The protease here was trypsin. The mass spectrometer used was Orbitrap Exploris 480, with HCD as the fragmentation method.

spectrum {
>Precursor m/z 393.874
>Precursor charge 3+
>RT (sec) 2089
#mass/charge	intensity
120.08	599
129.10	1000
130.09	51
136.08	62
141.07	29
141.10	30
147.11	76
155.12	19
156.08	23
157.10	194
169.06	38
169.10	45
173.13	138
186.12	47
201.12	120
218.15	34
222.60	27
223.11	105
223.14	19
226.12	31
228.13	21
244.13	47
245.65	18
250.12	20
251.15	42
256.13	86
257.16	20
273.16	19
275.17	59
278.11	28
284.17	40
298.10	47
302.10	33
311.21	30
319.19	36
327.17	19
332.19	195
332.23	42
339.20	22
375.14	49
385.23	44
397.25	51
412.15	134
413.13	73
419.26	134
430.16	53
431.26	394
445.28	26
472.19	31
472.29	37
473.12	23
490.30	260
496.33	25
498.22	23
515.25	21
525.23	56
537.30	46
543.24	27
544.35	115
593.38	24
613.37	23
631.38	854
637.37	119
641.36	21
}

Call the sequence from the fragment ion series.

At charge 3+, a precursor m/z of 393.874 gives a neutral mass of 1178.600 Da.

y ions in order from the C-terminus, measured from water plus a proton (19.018):
y1 147.11: +128.09 = K
y2 332.23: +185.12 = K(+57.02)
y3 419.26: +87.03 = S
y4 490.30: +71.04 = A
y5 637.37: +147.07 = F
From the last y ion to the intact peptide (MH+): 542.24 = a stretch of undetermined residues

b series (read from the N-terminus; start 1.007, a proton):
b? 430.16: +429.15 = a stretch of undetermined residues
b? 543.24: +113.08 = L/I

Partial sequence: <gap 429.15>LFASK[Carbamidomethyl]K. Any L could be I.

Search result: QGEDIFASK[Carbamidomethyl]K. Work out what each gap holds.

QGED weighs 429.150, for the gap of 429.15.
Peptide mass: 1178.593 Da (calculated).

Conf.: probable, 90%
Assignments: y1 (147.11), y2 (332.23), y3 (419.26), y4 (490.30), y4^2 (245.65), y5 (637.37), y5^2 (319.19), b4 (430.16), b5 (543.24), y1-H2O (129.10), y1-NH3 (130.09), y4-H2O (472.29), b2-NH3 (169.06), b3-NH3 (298.10), b4-H2O (412.15), b4-NH3 (413.13), b5-H2O (525.23), a5 (515.25), int GED (302.10), imm(F) (120.08)